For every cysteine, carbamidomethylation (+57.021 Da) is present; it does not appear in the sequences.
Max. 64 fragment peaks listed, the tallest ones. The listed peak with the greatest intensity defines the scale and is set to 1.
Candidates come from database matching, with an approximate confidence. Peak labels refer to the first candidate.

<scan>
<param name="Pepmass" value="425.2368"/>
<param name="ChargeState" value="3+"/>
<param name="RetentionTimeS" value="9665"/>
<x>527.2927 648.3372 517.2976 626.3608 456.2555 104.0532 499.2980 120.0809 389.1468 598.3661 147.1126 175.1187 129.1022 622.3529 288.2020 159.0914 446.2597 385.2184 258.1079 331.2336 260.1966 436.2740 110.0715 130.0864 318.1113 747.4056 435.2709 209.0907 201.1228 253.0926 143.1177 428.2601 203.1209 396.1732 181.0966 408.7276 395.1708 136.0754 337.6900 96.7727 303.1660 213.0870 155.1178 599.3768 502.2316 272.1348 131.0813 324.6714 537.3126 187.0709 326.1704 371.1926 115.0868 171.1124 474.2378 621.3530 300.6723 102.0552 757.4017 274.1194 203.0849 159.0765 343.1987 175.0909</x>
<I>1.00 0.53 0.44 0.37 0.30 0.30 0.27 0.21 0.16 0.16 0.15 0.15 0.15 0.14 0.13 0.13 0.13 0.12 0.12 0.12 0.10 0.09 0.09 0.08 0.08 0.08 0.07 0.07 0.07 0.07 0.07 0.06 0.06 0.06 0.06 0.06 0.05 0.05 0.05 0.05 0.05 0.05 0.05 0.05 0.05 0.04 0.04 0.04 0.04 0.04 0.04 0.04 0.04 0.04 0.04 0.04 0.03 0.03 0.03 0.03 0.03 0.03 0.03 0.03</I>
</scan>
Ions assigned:
immonium M 104.0532
y1-H2O 129.1022
y1-NH3 130.0864
internal AV-CO 143.1177
y1 147.1126
internal AD-CO 159.0765
internal AV 171.1124
internal MA-CO 175.0909
internal AD 187.0709
internal MA 203.0849
internal ADA 258.1079
y2 260.1966
b2 272.1348
internal MAD 318.1113
y6 2+ 324.6714
y3 331.2336
internal DLAA 371.1926
b3 385.2184
internal MADA 389.1468
a4 428.2601
y4 446.2597
b4 456.2555
a5 499.2980
y5 517.2976
b5 527.2927
a6 598.3661
b6 626.3608
y6 648.3372
y7 747.4056
b7 757.4017
First choice: RDLAAVMADALK - confident, 99%
Chemical formula: C54H96N16O17S | Calculated monoisotopic mass: 1272.6860 Da | Precursor mass error: +2.0 ppm | Bond coverage: 10 of 11 | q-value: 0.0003 | Precursor neutral mass: 1272.689 Da | Termini: one end was not made by the enzyme | Residues the ladder does not order: R1-D2

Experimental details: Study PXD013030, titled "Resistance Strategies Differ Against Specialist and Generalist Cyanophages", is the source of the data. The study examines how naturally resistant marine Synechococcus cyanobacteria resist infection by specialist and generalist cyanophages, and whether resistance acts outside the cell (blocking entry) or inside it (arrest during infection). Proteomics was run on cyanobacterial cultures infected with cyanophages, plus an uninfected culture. Sample details: organism: Synechococcus; treatment: cyanophage infection. Proteins were subjected to digestion with trypsin. Precursors were fragmented using HCD; instrument: Q Exactive.